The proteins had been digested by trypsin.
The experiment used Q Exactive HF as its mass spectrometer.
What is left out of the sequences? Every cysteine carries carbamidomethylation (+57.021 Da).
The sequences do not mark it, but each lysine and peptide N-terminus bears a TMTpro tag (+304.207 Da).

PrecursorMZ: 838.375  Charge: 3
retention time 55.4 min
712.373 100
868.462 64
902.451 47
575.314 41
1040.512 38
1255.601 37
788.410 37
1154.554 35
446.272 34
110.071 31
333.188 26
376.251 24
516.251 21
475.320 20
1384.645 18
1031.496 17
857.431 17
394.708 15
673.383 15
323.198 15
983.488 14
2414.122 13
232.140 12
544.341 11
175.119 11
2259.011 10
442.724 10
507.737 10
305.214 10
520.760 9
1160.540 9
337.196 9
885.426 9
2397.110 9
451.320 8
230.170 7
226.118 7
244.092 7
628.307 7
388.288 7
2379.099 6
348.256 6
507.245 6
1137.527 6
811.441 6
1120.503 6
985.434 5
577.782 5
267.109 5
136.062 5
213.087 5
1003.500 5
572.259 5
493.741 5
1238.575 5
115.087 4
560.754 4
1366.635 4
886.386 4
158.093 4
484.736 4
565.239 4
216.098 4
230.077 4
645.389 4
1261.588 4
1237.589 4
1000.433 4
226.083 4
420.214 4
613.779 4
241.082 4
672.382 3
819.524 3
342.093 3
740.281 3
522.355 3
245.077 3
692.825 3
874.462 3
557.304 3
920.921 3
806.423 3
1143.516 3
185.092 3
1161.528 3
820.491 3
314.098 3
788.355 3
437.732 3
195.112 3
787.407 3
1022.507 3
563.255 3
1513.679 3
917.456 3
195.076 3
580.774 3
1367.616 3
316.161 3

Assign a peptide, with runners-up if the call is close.
AVS[+79.9663]EDNEETNGDGVHEITGR - 99%

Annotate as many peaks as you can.
- 110.071: imm. H
- 158.093: y1-NH3
- 175.119: y1
- 216.098: int TN
- 226.083: int NE-H2O
- 230.077: int DN
- 232.140: y2
- 244.092: int NE
- 245.077: int ED
- 267.109: int HE
- 305.214: cleaved tag
- 316.161: y3-NH3
- 333.188: y3
- 348.256: a1
- 376.251: b1
- 446.272: y4
- 475.320: b2
- 520.760: y10++
- 544.341: b3-H3PO4
- 557.304: y5-H2O
- 575.314: y5
- 577.782: y11++
- 628.307: y12++
- 673.383: b4-H3PO4
- 692.825: y13++
- 712.373: y6
- 788.410: b5-H3PO4
- 811.441: y7
- 868.462: y8
- 886.386: b5
- 902.451: b6-H3PO4
- 920.921: b15-H3PO4++
- 983.488: y9
- 985.434: b16-H3PO4++
- 1000.433: b6
- 1022.507: y10-H2O
- 1031.496: b7-H3PO4
- 1040.512: y10
- 1137.527: y11-NH3
- 1154.554: y11
- 1160.540: b8-H3PO4
- 1237.589: y12-H2O
- 1238.575: y12-NH3
- 1255.601: y12
- 1261.588: b9-H3PO4
- 1366.635: y13-H2O
- 1367.616: y13-NH3
- 1384.645: y13
- 1513.679: y14

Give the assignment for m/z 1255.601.
That's y12 at m/z 1255.601, in other words the last 12 residues (TNGDGVHEITGR), charge 1+.

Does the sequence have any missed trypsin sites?
None present.

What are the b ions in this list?
b1, b2, b5 and b6.